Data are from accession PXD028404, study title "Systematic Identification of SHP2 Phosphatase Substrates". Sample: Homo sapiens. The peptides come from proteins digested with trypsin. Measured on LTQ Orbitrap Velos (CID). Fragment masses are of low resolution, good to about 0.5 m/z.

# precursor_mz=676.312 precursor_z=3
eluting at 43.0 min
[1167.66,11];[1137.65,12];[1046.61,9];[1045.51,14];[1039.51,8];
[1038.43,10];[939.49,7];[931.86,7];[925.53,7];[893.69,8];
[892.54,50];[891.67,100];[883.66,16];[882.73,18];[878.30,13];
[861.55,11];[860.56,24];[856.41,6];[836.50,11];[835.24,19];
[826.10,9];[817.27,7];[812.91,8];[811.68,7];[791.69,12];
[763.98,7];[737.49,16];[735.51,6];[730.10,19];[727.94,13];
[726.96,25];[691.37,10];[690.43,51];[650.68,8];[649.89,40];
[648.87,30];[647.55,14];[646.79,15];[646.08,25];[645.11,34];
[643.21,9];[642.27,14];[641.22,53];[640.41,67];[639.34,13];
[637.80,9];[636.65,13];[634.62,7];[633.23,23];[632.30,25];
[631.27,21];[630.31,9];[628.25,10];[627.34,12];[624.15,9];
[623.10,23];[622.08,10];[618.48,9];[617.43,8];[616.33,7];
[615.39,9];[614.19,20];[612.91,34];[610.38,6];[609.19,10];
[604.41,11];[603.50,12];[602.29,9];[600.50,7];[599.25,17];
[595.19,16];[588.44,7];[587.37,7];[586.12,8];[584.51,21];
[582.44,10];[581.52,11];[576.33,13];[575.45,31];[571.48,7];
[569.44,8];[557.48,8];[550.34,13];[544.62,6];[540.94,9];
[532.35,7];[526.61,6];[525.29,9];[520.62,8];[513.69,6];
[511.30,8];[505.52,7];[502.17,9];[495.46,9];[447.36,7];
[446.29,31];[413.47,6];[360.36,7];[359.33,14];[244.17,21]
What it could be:
1) ISHSLY(+79.97)SGIEGLDESPSR: probable
2) IS(+79.97)HSLYSGIEGLDESPSR: outside chance
Chemical formula: C83H132N23O34P; Intensity explained: 22%; Backbone bonds with an ion: 8 of 17; Species: Homo sapiens
Peaks accounted for (first sequence):
y3+	359.33
y4+	446.29
y4+ isotope	447.36
y9++	495.46
y11-H2O++	571.48
y5+	575.45
y5+ isotope	576.33
b10++	584.51
b11++	612.91
y6+	690.43
y6+ isotope	691.37
b13++	726.96
b14++	791.69
b15++	835.24
y8+	860.56
y8+ isotope	861.55
b8+	925.53
b10+	1167.66